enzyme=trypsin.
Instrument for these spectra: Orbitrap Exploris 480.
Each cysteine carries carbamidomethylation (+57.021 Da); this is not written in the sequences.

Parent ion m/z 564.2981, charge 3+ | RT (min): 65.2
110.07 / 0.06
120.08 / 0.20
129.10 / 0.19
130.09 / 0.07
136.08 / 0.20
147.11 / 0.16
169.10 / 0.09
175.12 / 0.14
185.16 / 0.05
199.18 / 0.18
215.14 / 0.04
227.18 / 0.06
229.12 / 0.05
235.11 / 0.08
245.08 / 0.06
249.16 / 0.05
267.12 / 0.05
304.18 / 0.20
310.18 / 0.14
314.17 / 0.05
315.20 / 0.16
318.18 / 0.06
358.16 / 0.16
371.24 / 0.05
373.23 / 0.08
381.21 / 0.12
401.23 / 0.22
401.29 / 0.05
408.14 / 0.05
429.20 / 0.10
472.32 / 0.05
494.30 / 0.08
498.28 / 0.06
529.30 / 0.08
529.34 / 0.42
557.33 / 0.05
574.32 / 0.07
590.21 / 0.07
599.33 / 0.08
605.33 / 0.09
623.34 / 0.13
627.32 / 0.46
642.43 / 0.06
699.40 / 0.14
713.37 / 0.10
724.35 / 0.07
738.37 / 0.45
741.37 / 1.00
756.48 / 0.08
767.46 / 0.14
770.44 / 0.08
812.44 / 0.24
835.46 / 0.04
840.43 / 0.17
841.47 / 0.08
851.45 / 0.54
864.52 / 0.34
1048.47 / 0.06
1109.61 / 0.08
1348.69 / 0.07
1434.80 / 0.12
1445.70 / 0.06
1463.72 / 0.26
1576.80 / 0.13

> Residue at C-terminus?
K (lysine).

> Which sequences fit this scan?
RFPPENVLDELAYK
Posterior probability: 0.99
Other candidates: n/a

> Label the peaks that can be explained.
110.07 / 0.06 ?
120.08 / 0.20 immonium F
129.10 / 0.19 y1-H2O
130.09 / 0.07 y1-NH3
136.08 / 0.20 immonium Y
147.11 / 0.16 y1
169.10 / 0.09 ?
175.12 / 0.14 ?
185.16 / 0.05 ?
199.18 / 0.18 ?
215.14 / 0.04 ?
227.18 / 0.06 ?
229.12 / 0.05 internal-LD
235.11 / 0.08 internal-AY
245.08 / 0.06 internal-DE
249.16 / 0.05 ?
267.12 / 0.05 ?
304.18 / 0.20 b2
310.18 / 0.14 y2
314.17 / 0.05 b5++
315.20 / 0.16 ?
318.18 / 0.06 ?
358.16 / 0.16 internal-LDE
371.24 / 0.05 ?
373.23 / 0.08 a3
381.21 / 0.12 y3
401.23 / 0.22 b3
401.29 / 0.05 ?
408.14 / 0.05 ?
429.20 / 0.10 internal-DELA
472.32 / 0.05 ?
494.30 / 0.08 y4
498.28 / 0.06 b4
529.30 / 0.08 ?
529.34 / 0.42 ?
557.33 / 0.05 ?
574.32 / 0.07 ?
590.21 / 0.07 ?
599.33 / 0.08 a5
605.33 / 0.09 y5-H2O
623.34 / 0.13 y5
627.32 / 0.46 b5
642.43 / 0.06 ?
699.40 / 0.14 ?
713.37 / 0.10 a6
724.35 / 0.07 b6-NH3
738.37 / 0.45 y6
741.37 / 1.00 b6
756.48 / 0.08 ?
767.46 / 0.14 ?
770.44 / 0.08 ?
812.44 / 0.24 a7
835.46 / 0.04 ?
840.43 / 0.17 b7
841.47 / 0.08 ?
851.45 / 0.54 y7
864.52 / 0.34 ?
1048.47 / 0.06 ?
1109.61 / 0.08 ?
1348.69 / 0.07 ?
1434.80 / 0.12 ?
1445.70 / 0.06 ?
1463.72 / 0.26 ?
1576.80 / 0.13 ?